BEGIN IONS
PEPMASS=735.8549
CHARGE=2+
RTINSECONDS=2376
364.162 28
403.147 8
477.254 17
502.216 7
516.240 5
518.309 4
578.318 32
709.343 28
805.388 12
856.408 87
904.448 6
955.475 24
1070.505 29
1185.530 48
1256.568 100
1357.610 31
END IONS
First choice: LTADDVFMTLGC[Carbamidomethyl]K, confident, 99%
Modifications: carbamidomethylation on C12; Chemical formula: C63H103N15O21S2; Intensity explained: 87%; Bonds covered: 9 of 12; Observed mass: 1469.695 Da; Residues whose order the peaks leave open: M8-T9, G11-K13
Annotated peaks:
| m/z | ion |
|---|---|
| 364.162 | y3 |
| 403.147 | internal TADD |
| 477.254 | y4 |
| 516.240 | b5 |
| 709.343 | y6 |
| 856.408 | y7 |
| 955.475 | y8 |
| 1070.505 | y9 |
| 1185.530 | y10 |
| 1256.568 | y11 |
| 1357.610 | y12 |

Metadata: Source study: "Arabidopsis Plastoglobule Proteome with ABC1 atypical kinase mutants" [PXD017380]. Organism of origin: Arabidopsis thaliana. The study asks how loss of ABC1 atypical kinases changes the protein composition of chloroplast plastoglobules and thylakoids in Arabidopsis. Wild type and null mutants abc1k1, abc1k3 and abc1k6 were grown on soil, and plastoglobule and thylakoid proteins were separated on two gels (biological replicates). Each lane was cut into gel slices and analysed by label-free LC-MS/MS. Experimental condition: strain: Col-0; time: 2.5 weeks growth; medium: soil, 16 hour photoperiod. Digested with trypsin. Mass spectrometer: Q Exactive.